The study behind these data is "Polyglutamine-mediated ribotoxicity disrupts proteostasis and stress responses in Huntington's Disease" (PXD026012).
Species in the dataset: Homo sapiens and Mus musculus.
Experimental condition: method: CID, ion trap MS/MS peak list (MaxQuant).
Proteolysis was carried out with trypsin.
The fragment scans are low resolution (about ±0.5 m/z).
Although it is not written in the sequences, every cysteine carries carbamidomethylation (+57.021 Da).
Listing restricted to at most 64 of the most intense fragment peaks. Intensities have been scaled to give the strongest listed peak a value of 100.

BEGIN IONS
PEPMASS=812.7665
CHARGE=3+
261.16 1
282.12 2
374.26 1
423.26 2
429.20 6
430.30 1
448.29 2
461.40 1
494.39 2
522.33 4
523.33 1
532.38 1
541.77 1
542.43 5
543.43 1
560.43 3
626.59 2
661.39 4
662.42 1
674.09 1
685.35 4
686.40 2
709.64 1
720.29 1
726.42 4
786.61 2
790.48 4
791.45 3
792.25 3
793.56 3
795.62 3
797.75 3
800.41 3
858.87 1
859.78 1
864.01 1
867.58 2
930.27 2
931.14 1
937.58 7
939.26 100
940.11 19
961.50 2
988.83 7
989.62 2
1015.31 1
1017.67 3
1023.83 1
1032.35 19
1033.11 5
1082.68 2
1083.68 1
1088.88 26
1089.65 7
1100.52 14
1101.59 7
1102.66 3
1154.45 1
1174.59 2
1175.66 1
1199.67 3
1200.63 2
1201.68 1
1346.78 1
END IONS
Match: LFLSVPTEEPLKQSFTCALQK
Conf.: 0.90
Calculated monoisotopic mass: 2435.2770 Da
Error: +0.3 ppm
Bond coverage: 4 of 20
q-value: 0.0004
Protein: GRAM domain-containing protein 2B (GRAMD2B, Q96HH9)
Location: 115-135
Species: Homo sapiens
Measured neutral mass: 2435.278 Da
Stretches of unproven order: L1-F2, P6-K21
Fragment annotation: 939.26 y16++; 988.83 y17++ +V; 1032.35 y18++ +S; 1088.88 y19++ +L; 560.43 b5; 937.58 y8-NH3